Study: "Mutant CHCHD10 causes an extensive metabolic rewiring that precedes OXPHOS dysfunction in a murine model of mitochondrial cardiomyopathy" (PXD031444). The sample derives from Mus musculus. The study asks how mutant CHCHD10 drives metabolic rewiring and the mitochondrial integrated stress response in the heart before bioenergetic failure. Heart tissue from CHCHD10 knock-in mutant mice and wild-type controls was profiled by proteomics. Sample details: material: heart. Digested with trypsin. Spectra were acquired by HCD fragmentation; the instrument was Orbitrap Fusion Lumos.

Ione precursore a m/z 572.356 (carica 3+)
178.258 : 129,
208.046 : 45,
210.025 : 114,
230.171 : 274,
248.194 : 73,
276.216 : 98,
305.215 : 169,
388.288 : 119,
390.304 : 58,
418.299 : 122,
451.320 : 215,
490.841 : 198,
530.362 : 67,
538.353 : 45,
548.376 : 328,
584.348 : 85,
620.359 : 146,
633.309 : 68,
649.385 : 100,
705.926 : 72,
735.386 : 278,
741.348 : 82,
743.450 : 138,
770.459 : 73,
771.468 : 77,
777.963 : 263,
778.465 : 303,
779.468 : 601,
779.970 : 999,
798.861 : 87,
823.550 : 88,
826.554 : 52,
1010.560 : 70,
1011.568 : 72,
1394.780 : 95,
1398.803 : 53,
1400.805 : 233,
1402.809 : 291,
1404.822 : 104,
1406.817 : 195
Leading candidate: [TMTpro]-LSDDK[TMTpro]PK[TMTpro] - 99%
Modified residues: a TMTpro tag on the N-terminus, a TMTpro tag on K5 and a TMTpro tag on K7
Elemental formula: C58[13C]21H134N12[15N]6O22
Theoretical neutral mass: 1714.0447 Da
Intensity explained: 26%
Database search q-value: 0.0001
Taxon: Mus musculus
Observed mass: 1714.046 Da
Fragment ions:
ion	m/z
whole tag	305.22
a1	390.30
b1	418.30
y1	451.32
y3^2	490.84
y2-H2O	530.36
y2	548.38
b5^2	584.35
b3	620.36
y6^2	649.39
b4	735.39